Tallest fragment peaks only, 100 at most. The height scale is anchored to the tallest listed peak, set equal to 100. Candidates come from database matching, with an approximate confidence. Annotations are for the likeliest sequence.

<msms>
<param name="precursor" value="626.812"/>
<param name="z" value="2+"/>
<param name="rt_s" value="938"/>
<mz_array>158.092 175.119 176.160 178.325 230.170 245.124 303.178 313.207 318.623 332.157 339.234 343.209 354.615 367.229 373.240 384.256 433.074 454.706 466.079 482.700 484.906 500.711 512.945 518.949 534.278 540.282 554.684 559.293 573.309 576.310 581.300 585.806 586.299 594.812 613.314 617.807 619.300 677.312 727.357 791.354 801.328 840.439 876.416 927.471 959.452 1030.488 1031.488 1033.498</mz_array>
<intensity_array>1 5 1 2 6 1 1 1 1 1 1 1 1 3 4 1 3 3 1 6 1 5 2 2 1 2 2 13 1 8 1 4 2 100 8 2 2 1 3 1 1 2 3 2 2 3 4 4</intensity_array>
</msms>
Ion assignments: y1 at 175.12 | y5 at 576.31 | y8 at 876.42 | b4 at 677.31 | b5 at 791.35 | y1-NH3 at 158.09 | y2-NH3 at 245.12 | y3-NH3 at 332.16 | b4-CH4SO at 613.31 | b5-CH4SO at 727.36 | b6-CH4SO at 840.44 | b7-CH4SO at 927.47 | parent-CH4SO++ at 594.81 | parent-H2O++ at 617.81 | tag ion at 230.17
Leading candidate: [TMT6plex]-M[Oxidation]NADNLSSR
Posterior probability: 0.99
Calculated mass: 1251.6080 Da
Share of listed intensity explained: 64%
Bonds covered: 4 of 8
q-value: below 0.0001
Measured neutral mass: 1251.609 Da

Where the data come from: Sampled organism(s): Mus musculus. Experimental condition: strain: C57BL/6J; material: quadriceps muscle; extract: TiO2 phosphopeptide enrichment (acetyl-lysine flow-through); sex: male; mixed groups: young, aged, aged + Corylin, pooled reference. Digestion was done with trypsin. Data were collected on Orbitrap Fusion Lumos.